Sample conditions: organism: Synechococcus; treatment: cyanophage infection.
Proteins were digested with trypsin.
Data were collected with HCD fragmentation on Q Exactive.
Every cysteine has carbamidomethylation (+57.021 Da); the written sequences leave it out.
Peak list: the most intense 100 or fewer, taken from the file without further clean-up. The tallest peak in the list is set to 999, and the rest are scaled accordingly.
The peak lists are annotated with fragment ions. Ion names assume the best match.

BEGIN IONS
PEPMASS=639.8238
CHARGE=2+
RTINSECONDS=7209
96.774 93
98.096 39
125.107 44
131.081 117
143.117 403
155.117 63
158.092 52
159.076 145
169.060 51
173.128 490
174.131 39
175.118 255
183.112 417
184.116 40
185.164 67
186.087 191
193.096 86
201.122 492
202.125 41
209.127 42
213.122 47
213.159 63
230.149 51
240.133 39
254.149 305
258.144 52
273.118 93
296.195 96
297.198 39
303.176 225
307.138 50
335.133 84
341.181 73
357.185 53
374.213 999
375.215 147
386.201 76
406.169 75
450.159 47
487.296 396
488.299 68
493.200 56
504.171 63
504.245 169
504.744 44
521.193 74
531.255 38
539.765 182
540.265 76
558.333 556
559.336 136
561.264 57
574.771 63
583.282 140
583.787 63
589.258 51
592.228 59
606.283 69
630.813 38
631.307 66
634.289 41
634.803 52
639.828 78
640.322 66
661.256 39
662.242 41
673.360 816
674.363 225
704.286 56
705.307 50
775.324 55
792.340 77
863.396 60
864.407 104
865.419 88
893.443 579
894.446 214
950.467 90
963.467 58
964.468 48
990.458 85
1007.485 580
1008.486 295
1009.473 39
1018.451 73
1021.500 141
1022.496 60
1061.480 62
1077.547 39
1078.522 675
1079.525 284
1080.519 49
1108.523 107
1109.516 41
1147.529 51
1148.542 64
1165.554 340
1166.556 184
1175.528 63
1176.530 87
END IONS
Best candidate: unidentified